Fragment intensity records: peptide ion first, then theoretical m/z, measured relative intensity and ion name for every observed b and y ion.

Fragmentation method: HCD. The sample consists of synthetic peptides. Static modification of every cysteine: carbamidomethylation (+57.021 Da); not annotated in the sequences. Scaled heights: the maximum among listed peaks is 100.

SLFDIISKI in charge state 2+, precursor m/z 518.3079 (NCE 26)
132.102 | 6 (y1+),
201.123 | 49 (b2+),
260.197 | 7 (y2+),
347.229 | 17 (y3+),
348.192 | 6 (b3+),
418.250 | 12 (y7++),
452.761 | 2 (b8++),
460.313 | 17 (y4+),
463.219 | 10 (b4+),
474.792 | 2 (y8++),
573.397 | 14 (y5+),
576.303 | 13 (b5+),
688.424 | 30 (y6+),
776.419 | 3 (b7+),
835.492 | 100 (y7+),
904.514 | 2 (b8+)

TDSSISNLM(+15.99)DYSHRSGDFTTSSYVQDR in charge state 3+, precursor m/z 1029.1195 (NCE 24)
175.119 | 42 (y1+),
217.082 | 22 (b2+),
304.114 | 14 (b3+),
391.146 | 16 (b4+),
418.204 | 8 (y3+),
504.230 | 10 (b5+),
809.876 | 26 (y14++),
812.357 | 14 (b14++),
818.389 | 16 (b8+),
854.400 | 12 (y7+),
878.406 | 26 (y15++),
921.922 | 30 (y16++),
941.897 | 46 (b17++),
955.448 | 18 (y8+),
1003.454 | 70 (y17++),
1015.431 | 26 (b18++),
1056.496 | 20 (y9+),
1060.967 | 34 (y18++),
1065.955 | 12 (b19++),
1080.451 | 14 (b10+),
1134.485 | 40 (y19++),
1191.027 | 18 (y20++),
1203.564 | 38 (y10+),
1248.048 | 42 (y21++),
1291.564 | 100 (y22++),
1348.106 | 14 (y23++),
1435.138 | 10 (y25++),
1462.645 | 10 (y13+)

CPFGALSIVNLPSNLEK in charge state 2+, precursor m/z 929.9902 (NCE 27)
147.113 | 7 (y1+),
258.091 | 13 (b2+),
276.155 | 6 (y2+),
389.239 | 5 (y3+),
405.159 | 48 (b3+),
462.181 | 15 (b4+),
503.282 | 10 (y4+),
533.218 | 40 (b5+),
590.314 | 7 (y5+),
646.302 | 42 (b6+),
687.367 | 100 (y6+),
733.334 | 16 (b7+),
800.451 | 24 (y7+),
801.448 | 9 (y15++),
846.418 | 10 (b8+),
849.975 | 12 (y16++),
914.494 | 48 (y8+),
945.486 | 15 (b9+),
1013.563 | 64 (y9+),
1059.529 | 9 (b10+),
1126.647 | 36 (y10+),
1172.613 | 23 (b11+),
1213.679 | 80 (y11+),
1269.666 | 4 (b12+),
1326.763 | 44 (y12+),
1397.800 | 18 (y13+),
1454.821 | 29 (y14+),
1601.890 | 10 (y15+)

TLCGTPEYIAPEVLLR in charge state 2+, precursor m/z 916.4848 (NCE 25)
175.119 | 1 (y1+),
215.139 | 2 (b2+),
288.203 | 2 (y2+),
375.170 | 5 (b3+),
401.287 | 3 (y3+),
432.191 | 2 (b4+),
533.239 | 13 (b5+),
650.369 | 18 (y11++),
700.893 | 3 (y12++),
726.451 | 19 (y6+),
759.334 | 1 (b7+),
797.488 | 23 (y7+),
809.419 | 12 (y14++),
910.572 | 12 (y8+),
922.398 | 3 (b8+),
1035.482 | 4 (b9+),
1073.635 | 9 (y9+),
1106.519 | 3 (b10+),
1202.678 | 3 (y10+),
1299.731 | 100 (y11+),
1400.778 | 4 (y12+),
1457.800 | 10 (y13+),
1617.830 | 3 (y14+)

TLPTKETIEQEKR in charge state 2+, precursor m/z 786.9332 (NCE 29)
175.119 | 3 (y1+),
215.139 | 3 (b2+),
303.214 | 4 (y2+),
560.315 | 2 (y4+),
580.817 | 5 (y9++),
631.341 | 3 (y10++),
670.377 | 3 (b6+),
679.867 | 100 (y11++),
689.358 | 3 (y5+),
736.409 | 3 (y12++),
802.442 | 2 (y6+),
903.489 | 6 (y7+),
1032.532 | 8 (y8+),
1160.627 | 3 (y9+),
1261.675 | 3 (y10+),
1358.727 | 8 (y11+)

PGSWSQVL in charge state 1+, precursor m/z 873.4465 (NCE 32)
132.102 | 8 (y1+),
155.081 | 22 (b2+),
242.114 | 94 (b3+),
428.193 | 65 (b4+),
515.225 | 41 (b5+),
643.283 | 100 (b6+),
742.352 | 94 (b7+)

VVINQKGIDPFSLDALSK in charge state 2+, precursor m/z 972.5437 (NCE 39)
147.113 | 23 (y1+),
199.144 | 100 (b2+),
234.145 | 67 (y2+),
312.228 | 18 (b3+),
347.229 | 21 (y3+),
418.266 | 36 (y4+),
426.271 | 12 (b4+),
533.293 | 25 (y5+),
554.330 | 8 (b5+),
603.324 | 6 (y11++),
606.343 | 1 (b11++),
646.377 | 10 (y6+),
682.425 | 1 (b6+),
695.882 | 3 (y13++),
733.409 | 15 (y7+),
739.446 | 11 (b7+),
852.530 | 5 (b8+),
880.477 | 4 (y8+),
967.557 | 11 (b9+),
977.530 | 51 (y9+),
1092.557 | 9 (y10+),
1205.641 | 2 (y11+),
1262.663 | 13 (y12+),
1390.758 | 6 (y13+)

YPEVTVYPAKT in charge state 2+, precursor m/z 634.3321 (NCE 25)
120.066 | 10 (y1+),
248.160 | 17 (y2+),
261.123 | 8 (b2+),
319.198 | 2 (y3+),
390.166 | 8 (b3+),
416.250 | 68 (y4+),
489.234 | 10 (b4+),
504.274 | 2 (y9++),
552.800 | 12 (y10++),
579.314 | 56 (y5+),
590.282 | 3 (b5+),
678.382 | 22 (y6+),
689.350 | 7 (b6+),
779.430 | 75 (y7+),
852.414 | 3 (b7+),
878.498 | 59 (y8+),
1007.541 | 100 (y9+),
1020.504 | 3 (b9+),
1104.594 | 2 (y10+)

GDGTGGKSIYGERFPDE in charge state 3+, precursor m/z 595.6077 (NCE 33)
148.060 | 35 (y1+),
173.056 | 40 (b2+),
230.077 | 12 (b3+),
263.087 | 7 (y2+),
331.125 | 7 (b4+),
360.140 | 31 (y3+),
388.146 | 2 (b5+),
425.190 | 2 (y7++),
445.168 | 1 (b6+),
506.722 | 8 (y8++),
507.209 | 11 (y4+),
573.263 | 4 (b7+),
639.807 | 11 (b13++),
660.295 | 14 (b8+),
663.310 | 18 (y5+),
670.828 | 5 (y11++),
699.338 | 12 (y12++),
713.341 | 6 (b14++),
727.849 | 27 (y13++),
773.379 | 18 (b9+),
778.373 | 10 (y14++),
792.352 | 14 (y6+),
806.884 | 26 (y15++),
819.381 | 10 (b16++),
849.374 | 100 (y7+),
936.442 | 2 (b10+),
1012.437 | 60 (y8+),
1125.521 | 10 (y9+),
1212.553 | 20 (y10+)

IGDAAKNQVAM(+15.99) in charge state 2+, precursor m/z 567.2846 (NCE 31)
166.053 | 100 (y1+),
171.113 | 23 (b2+),
237.090 | 98 (y2+),
286.140 | 35 (b3+),
336.159 | 10 (y3+),
357.177 | 8 (b4+),
399.709 | 12 (b8++),
428.214 | 9 (b5+),
449.243 | 4 (b9++),
556.309 | 9 (b6+),
670.352 | 9 (b7+),
706.355 | 22 (y6+),
777.392 | 28 (y7+),
798.410 | 31 (b8+),
848.429 | 17 (y8+),
897.479 | 37 (b9+),
963.456 | 14 (y9+),
968.516 | 28 (b10+),
1020.478 | 41 (y10+)

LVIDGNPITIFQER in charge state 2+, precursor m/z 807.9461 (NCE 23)
213.160 | 30 (b2+),
326.244 | 7 (b3+),
579.289 | 33 (y4+),
612.335 | 25 (b6+),
692.373 | 11 (y5+),
701.870 | 51 (y12++),
793.420 | 23 (y6+),
906.504 | 11 (y7+),
923.520 | 7 (b9+),
1003.557 | 100 (y8+),
1117.600 | 7 (y9+),
1174.621 | 16 (y10+),
1289.648 | 26 (y11+),
1402.733 | 16 (y12+)

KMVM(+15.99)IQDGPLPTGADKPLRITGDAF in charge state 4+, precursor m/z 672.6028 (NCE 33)
166.086 | 46 (y1+),
237.123 | 8 (y2+),
253.627 | 6 (b4++),
260.143 | 3 (b2+),
359.211 | 12 (b3+),
374.198 | 5 (b6++),
431.712 | 3 (b7++),
460.222 | 7 (b8++),
506.247 | 21 (b4+),
508.749 | 4 (b9++),
520.279 | 4 (y15+++),
559.322 | 4 (y10++),
590.325 | 2 (y17+++),
609.332 | 1 (y18+++),
619.331 | 19 (b5+),
623.304 | 1 (y6+),
652.354 | 2 (y12++),
664.341 | 2 (b12++),
680.865 | 10 (y13++),
731.388 | 13 (y14++),
747.389 | 6 (b6+),
779.405 | 3 (y7+),
779.915 | 100 (y15++),
817.763 | 2 (b23+++),
836.457 | 7 (y16++),
841.442 | 1 (b24+++),
862.416 | 5 (b7+),
884.983 | 7 (y17++),
892.489 | 2 (y8+),
913.494 | 8 (y18++),
919.438 | 30 (b8+),
971.007 | 4 (y19++),
989.541 | 21 (y9+),
1117.636 | 8 (y10+),
1129.574 | 4 (b10+),
1232.663 | 2 (y11+),
1360.722 | 2 (y13+)

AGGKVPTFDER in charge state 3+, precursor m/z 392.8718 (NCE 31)
129.066 | 12 (b2+),
175.119 | 39 (y1+),
255.655 | 4 (b6++),
283.632 | 3 (y4++),
304.162 | 100 (y2+),
314.182 | 11 (b4+),
382.682 | 7 (y6++),
413.251 | 32 (b5+),
419.188 | 34 (y3+),
510.303 | 3 (b6+),
553.285 | 2 (y10++),
566.257 | 31 (y4+),
611.351 | 5 (b7+),
667.305 | 11 (y5+),
764.357 | 81 (y6+),
863.426 | 14 (y7+)